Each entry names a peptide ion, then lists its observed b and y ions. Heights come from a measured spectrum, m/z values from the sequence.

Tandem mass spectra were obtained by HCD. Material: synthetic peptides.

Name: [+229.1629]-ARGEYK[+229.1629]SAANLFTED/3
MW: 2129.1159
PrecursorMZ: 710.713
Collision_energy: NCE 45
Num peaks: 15
134.045 16 y1+
229.158 2 b2++
263.087 3 y2+
301.207 4 b1+
322.190 3 b4++
364.135 2 y3+
457.308 5 b2+
582.351 6 b6++
625.867 10 b7++
643.372 5 b4+
661.385 25 b8++
696.904 26 b9++
753.925 100 b10++
806.436 4 b5+
810.467 4 b11++

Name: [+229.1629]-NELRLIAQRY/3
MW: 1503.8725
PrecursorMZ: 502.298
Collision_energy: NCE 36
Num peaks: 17
182.081 7 y1+
338.182 4 y2+
344.213 21 b1+
371.724 31 b4++
428.266 10 b5++
460.277 3 y7++
466.241 5 y3+
473.256 100 b2+
484.808 19 b6++
516.819 61 y8++
520.327 27 b7++
537.278 45 y4+
581.341 3 y9++
584.356 36 b8++
586.340 19 b3+
650.362 35 y5+
763.446 39 y6+

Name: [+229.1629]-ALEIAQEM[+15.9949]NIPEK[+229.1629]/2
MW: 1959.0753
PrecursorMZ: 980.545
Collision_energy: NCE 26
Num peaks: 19
301.207 8 b1+
376.276 18 y1+
414.291 11 b2+
543.334 24 b3+
602.371 100 y3+
656.418 21 b4+
715.455 5 y4+
727.455 16 b5+
829.498 5 y5+
855.514 13 b6+
976.534 5 y6+
984.556 13 b7+
1105.576 5 y7+
1131.592 3 b8+
1233.635 5 y8+
1245.635 8 b9+
1304.672 8 y9+
1358.719 26 b10+
1417.756 3 y10+

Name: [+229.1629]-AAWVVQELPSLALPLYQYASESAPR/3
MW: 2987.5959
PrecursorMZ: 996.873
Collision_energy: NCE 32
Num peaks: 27
175.119 3 y1+
272.172 14 y2+
343.209 4 y3+
372.244 2 b2+
430.241 9 y4+
558.324 8 b3+
559.283 3 y5+
646.315 7 y6+
657.392 38 b4+
691.341 10 y12++
717.353 8 y7+
747.883 5 y13++
756.461 37 b5+
880.416 12 y8+
884.519 14 b6+
931.986 2 y17++
1008.474 10 y9+
1013.562 48 b7+
1126.646 68 b8+
1171.538 12 y10+
1310.731 2 b10+
1381.675 100 y12+
1423.815 2 b11+
1494.759 13 y13+
1565.796 11 y14+
1607.936 5 b13+
1862.965 7 y17+

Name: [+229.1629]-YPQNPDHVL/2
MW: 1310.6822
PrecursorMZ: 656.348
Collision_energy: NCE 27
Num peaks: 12
231.170 2 y2+
368.229 9 y3+
393.234 9 b1+
541.267 100 b7++
580.309 7 y5+
590.801 65 b8++
618.345 5 b3+
694.352 1 y6+
732.388 15 b4+
919.463 4 y8+
944.468 22 b6+
1081.526 2 b7+

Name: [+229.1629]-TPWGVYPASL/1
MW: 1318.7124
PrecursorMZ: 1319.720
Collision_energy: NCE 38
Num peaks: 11
132.102 1 y1+
219.134 4 y2+
290.171 2 y3+
331.218 98 b1+
387.224 19 y4+
428.271 2 b2+
550.287 8 y5+
614.350 20 b3+
671.371 100 b4+
770.440 48 b5+
933.503 14 b6+

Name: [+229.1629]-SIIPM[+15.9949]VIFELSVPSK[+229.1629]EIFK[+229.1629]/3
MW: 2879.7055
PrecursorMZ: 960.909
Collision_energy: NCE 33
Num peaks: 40
317.202 17 b1+
376.276 14 y1+
430.286 52 b2+
523.344 12 y2+
543.370 100 b3+
561.868 3 y5++
636.428 8 y3+
653.910 72 y7++
703.445 13 y8++
746.961 11 y9++
765.471 7 y4+
787.459 12 b5+
803.503 13 y10++
868.024 4 y11++
886.527 18 b6+
941.558 13 y12++
998.100 7 y13++
999.611 12 b7+
1047.634 5 y14++
1058.628 1 b15++
1121.152 1 y15++
1122.729 3 y5+
1123.150 2 b16++
1146.679 3 b8+
1169.678 16 y16++
1179.692 2 b17++
1209.761 6 y6+
1226.220 2 y17++
1253.226 1 b18++
1275.722 6 b9+
1306.813 99 y7+
1388.806 2 b10+
1405.882 10 y8+
1475.838 2 b11+
1492.914 20 y9+
1574.906 1 b12+
1605.998 7 y10+
1735.041 5 y11+
1882.109 5 y12+
1995.193 1 y13+

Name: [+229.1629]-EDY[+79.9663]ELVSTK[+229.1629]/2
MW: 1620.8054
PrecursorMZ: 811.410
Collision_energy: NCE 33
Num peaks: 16
332.216 2 y4++
359.213 43 b1+
376.276 53 y1+
474.240 84 b2+
477.323 36 y2+
564.355 100 y3+
663.424 33 y4+
717.269 13 b3+
776.508 27 y5+
846.312 37 b4+
905.551 10 y6+
959.396 38 b5+
1058.464 42 b6+
1145.496 3 b7+
1148.580 20 y7+
1263.607 13 y8+

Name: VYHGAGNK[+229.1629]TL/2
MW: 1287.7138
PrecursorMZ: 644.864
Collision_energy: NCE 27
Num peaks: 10
400.198 30 b3+
457.219 7 b4+
513.798 100 y8++
528.257 7 b5+
528.793 7 b8++
579.317 7 b9++
595.330 11 y9++
761.472 11 y5+
832.509 7 y6+
889.530 37 y7+